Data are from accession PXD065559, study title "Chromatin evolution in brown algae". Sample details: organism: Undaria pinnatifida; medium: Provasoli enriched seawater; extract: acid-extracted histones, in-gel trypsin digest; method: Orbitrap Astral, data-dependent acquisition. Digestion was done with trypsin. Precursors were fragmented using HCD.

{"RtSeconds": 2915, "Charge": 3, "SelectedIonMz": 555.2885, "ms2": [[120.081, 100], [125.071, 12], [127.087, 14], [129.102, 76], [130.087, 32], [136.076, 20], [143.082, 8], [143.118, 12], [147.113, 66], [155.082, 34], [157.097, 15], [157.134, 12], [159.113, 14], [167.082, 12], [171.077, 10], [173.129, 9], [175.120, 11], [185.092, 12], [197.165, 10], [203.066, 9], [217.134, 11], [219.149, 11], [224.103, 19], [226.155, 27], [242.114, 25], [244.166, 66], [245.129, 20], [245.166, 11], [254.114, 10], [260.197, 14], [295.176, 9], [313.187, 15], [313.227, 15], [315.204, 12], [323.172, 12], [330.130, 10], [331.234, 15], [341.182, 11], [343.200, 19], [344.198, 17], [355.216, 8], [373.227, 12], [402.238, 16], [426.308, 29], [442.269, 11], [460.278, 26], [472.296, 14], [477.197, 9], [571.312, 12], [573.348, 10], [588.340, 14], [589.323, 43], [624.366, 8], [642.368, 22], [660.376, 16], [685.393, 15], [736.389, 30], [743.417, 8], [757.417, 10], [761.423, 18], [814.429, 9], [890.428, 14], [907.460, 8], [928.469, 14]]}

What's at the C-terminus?
Residue: lysine (K).

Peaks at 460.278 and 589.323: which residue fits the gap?
A residue mass of 129.043, that of glutamate (E), matches the observed gap of 129.045.

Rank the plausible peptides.
1) KALLESN(deam)GNFEEAIK | very high, 98%

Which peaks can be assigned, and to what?
immonium F: 120.08
y1-H2O: 129.10
y1-NH3: 130.09
y1: 147.11
y2: 260.20
b6-NH3++: 313.19
b3: 313.23
internal EEA: 330.13
y3: 331.23
b4: 426.31
y4-H2O: 442.27
y4: 460.28
internal FEEA: 477.20
y5-H2O: 571.31
y5: 589.32
b6-H2O: 624.37
y6: 736.39
b7: 757.42
b8: 814.43
y8-NH3: 890.43
y8: 907.46
b9: 928.47

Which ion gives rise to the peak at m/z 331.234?
The annotation at m/z 331.234 is y3, which stands for the last 3 residues (AIK), charge 1+.